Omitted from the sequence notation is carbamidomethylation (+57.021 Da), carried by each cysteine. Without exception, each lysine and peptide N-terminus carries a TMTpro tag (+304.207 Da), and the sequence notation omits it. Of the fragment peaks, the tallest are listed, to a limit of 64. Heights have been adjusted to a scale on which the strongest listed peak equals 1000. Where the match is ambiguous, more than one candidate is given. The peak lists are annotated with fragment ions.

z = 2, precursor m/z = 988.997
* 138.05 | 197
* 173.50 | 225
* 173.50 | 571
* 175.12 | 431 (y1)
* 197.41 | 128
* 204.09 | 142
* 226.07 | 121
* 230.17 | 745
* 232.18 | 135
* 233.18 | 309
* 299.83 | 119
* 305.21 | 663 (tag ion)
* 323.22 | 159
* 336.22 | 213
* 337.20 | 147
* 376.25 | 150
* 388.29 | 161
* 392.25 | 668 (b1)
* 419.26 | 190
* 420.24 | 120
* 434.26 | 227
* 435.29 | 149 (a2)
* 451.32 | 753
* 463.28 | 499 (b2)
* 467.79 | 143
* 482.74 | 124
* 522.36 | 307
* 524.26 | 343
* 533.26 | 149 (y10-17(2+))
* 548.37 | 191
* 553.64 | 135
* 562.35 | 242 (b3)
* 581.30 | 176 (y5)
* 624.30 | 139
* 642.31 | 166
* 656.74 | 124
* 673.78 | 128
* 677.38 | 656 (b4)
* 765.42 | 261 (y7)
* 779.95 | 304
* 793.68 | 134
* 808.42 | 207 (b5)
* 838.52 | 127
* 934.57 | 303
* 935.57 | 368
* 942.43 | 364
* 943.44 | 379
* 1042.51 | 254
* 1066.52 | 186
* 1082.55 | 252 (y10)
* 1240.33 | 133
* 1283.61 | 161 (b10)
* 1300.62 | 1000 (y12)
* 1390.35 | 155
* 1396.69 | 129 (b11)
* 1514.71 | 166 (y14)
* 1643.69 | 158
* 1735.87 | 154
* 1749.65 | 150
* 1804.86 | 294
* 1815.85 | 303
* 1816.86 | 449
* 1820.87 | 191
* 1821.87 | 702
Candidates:
#1 SAVDMSSTEALYAATR (confident)
Modified residues: only the fixed ones
Intensity explained: 33%
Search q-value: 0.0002
From protein: Glutamyl-tRNA(Gln) amidotransferase subunit A, mitochondrial (Qrsl1, Q5FWT5)
Taxon: Rattus norvegicus

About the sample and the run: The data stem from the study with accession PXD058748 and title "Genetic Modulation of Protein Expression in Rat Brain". This one is from Rattus norvegicus. Brain proteomes of two parental rat strains and 29 HXB/BXH recombinant inbred strains were profiled by TMT-based proteomics to map genetic regulation of protein expression. Runs are fractions of pooled TMT-labelled samples, so individual strains are mixed within each run. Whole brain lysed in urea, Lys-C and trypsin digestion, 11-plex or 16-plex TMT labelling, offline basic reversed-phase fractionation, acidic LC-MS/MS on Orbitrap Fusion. Conditions of this sample: material: whole brain. Protease: trypsin. Recorded with HCD fragmentation (instrument: Orbitrap Fusion).